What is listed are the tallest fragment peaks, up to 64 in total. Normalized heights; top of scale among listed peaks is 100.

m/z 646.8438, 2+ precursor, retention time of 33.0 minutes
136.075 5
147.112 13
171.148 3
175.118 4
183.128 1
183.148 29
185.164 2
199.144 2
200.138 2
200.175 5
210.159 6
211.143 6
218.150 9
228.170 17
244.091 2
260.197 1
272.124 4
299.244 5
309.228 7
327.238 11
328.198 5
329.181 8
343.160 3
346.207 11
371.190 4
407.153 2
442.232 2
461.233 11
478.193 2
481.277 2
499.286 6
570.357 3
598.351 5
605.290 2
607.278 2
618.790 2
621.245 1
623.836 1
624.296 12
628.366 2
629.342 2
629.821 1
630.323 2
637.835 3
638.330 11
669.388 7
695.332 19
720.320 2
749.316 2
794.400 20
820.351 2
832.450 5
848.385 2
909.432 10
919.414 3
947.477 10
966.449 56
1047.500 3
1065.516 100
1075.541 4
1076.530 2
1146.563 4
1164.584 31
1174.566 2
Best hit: KVVGDVAYDQAK, 99%
Modified residues: none
Formula: C57H93N15O19
Explained intensity: 86%
Backbone bonds with an ion: 11 of 11
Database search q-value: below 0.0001
Precursor neutral mass: 1291.673 Da
Interpreted peaks:
136.075,Imm-Y
147.112,y1
171.148,internal-VV-CO
199.144,internal-VV
200.138,y2-H2O
200.175,a2
210.159,b2-H2O
211.143,b2-NH3
218.150,y2
228.170,b2
244.091,internal-DQ
272.124,internal-VGD
299.244,a3
309.228,b3-H2O
327.238,b3
328.198,y3-H2O
329.181,y3-NH3
343.160,internal-GDVA
346.207,y3
371.190,internal-VVGD
407.153,internal-YDQ
461.233,y4
478.193,internal-AYDQ
481.277,b5-H2O
499.286,b5
570.357,a6
598.351,b6
624.296,y5
637.835,p-H2O^2+
638.330,p-NH3^2+
669.388,b7
695.332,y6
794.400,y7
832.450,b8
909.432,y8
947.477,b9
966.449,y9
1047.500,y10-H2O
1065.516,y10
1075.541,b10
1164.584,y11

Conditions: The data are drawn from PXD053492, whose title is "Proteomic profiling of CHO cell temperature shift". Sampled organism(s): Cricetulus griseus. Conditions of this sample: strain: CHO-K1 (monoclonal antibody producing); material: cells; medium: SFM-II; treatment: temperature shift to 31 °C. The proteins underwent trypsin digestion. Fragmentation by HCD; spectra measured on Orbitrap Eclipse.